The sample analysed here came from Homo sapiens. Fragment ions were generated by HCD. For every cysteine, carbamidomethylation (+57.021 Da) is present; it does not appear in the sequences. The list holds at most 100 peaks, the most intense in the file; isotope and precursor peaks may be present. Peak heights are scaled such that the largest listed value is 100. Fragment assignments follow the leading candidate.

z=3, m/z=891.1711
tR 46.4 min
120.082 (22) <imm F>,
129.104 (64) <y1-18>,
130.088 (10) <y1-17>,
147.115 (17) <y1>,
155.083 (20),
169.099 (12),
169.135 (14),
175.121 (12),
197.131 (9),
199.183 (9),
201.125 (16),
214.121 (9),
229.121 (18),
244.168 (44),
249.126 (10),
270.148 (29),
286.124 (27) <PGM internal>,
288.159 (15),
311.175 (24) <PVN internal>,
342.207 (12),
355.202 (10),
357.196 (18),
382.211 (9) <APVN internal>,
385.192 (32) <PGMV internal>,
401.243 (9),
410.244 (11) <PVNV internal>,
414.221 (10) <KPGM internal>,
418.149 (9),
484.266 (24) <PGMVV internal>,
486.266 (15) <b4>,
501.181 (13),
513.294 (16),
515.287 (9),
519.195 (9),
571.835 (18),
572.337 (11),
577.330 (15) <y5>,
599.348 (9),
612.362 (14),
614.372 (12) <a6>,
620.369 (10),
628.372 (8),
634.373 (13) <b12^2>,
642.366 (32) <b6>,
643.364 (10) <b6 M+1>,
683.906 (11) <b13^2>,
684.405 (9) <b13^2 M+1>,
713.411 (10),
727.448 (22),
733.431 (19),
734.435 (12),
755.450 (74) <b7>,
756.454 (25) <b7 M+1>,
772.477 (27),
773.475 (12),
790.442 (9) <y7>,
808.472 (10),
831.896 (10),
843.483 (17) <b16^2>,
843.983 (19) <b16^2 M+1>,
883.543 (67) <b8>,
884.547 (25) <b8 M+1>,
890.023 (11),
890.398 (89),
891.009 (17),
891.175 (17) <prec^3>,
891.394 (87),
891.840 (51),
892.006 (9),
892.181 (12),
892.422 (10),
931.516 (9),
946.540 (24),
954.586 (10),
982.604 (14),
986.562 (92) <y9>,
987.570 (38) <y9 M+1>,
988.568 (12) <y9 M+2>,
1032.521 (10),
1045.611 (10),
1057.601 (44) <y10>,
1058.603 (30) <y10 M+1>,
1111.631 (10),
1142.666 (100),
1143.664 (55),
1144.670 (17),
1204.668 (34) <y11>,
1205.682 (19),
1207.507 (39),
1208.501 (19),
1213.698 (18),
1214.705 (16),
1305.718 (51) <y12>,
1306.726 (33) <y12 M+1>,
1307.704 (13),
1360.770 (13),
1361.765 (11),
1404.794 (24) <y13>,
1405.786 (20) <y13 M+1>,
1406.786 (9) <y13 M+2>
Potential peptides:
#1 RVETGVLKPGMVVTFAPVNVTTEVK (99%)
Mods: none | Chemical formula: C120H203N31O35S | Monoisotopic mass: 2670.4779 Da | Backbone bonds with an ion: 12 of 24 | Neutral mass: 2670.491 Da | Order not fixed by the main ion series: R1-T4, G5-V6, P9-V12, P17-V18, N19-V20, T21-V24